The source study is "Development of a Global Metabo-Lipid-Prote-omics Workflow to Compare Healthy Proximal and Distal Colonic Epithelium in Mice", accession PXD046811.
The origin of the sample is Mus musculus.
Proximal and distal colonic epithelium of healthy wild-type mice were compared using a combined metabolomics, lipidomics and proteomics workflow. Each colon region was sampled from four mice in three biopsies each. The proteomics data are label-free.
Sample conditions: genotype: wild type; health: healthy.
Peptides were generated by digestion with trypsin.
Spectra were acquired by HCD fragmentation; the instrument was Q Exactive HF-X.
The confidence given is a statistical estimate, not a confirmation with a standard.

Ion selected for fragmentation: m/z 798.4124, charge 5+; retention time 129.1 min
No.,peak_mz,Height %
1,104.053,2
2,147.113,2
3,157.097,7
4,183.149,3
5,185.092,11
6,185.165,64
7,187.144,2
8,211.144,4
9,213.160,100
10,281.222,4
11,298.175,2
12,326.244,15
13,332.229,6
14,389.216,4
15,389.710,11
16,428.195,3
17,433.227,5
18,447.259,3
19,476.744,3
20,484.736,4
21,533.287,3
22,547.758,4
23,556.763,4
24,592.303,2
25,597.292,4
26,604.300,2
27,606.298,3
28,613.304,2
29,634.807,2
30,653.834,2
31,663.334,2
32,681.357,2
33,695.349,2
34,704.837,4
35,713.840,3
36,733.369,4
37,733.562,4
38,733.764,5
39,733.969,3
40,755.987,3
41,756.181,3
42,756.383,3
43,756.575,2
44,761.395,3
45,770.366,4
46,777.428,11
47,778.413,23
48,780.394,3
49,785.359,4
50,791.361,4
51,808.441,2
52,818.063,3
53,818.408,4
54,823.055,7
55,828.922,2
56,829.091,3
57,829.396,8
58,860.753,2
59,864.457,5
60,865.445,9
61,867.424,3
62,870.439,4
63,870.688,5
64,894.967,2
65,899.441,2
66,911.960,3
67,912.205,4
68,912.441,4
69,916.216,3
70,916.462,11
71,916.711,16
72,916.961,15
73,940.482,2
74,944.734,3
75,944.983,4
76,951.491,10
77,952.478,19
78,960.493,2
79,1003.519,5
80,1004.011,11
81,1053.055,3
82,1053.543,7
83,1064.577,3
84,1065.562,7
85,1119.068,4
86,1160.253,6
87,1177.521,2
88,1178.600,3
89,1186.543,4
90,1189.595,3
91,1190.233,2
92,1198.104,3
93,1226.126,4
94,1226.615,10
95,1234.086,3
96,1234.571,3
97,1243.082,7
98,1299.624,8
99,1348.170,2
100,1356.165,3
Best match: LVLPSPLYHC[Carbamidomethyl]LGSVGGTMVSMMHGATLLLSSPSFN[Deamidated]GKK (very strong)
Elemental formula: C177H287N45O51S4; Monoisotopic mass: 3987.0130 Da; Mass error: +3.1 ppm; Matched intensity: 60%; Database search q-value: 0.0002; From protein: Medium-chain acyl-CoA ligase ACSF2, mitochondrial (Acsf2, Q8VCW8); Residues: 303-340; Observed mass: 3987.026 Da
Peaks accounted for: y1 = 147.113; y3 = 332.229; y4 = 447.259; y6 = 681.357; y7 = 778.413; y7^2 = 389.710; y8 = 865.445; y8^2 = 433.227; y9 = 952.478; y9^2 = 476.744; y10 = 1065.562; y10^2 = 533.287; y17^2 = 894.967; y18^2 = 960.493; y19^2 = 1004.011; y20^2 = 1053.543; y21^2 = 1119.068; y23^2 = 1198.104; y24^2 = 1226.615; y24^3 = 818.063; y27^2 = 1348.170; y33^3 = 1160.253; y35^5 = 733.369; y36^5 = 755.987; b2 = 213.160; b3 = 326.244; y7-NH3 = 761.395; y18-H2O^2 = 951.491; y23-NH3^2 = 1189.595; a2 = 185.165; int. VG = 157.097; int. LP-CO = 183.149; int. PS = 185.092; int. LP = 211.144; int. LPS = 298.175; int. PSPLYH = 695.349; immonium M = 104.053; y36^5 isotope = 756.181; y36^5 2nd isotope = 756.383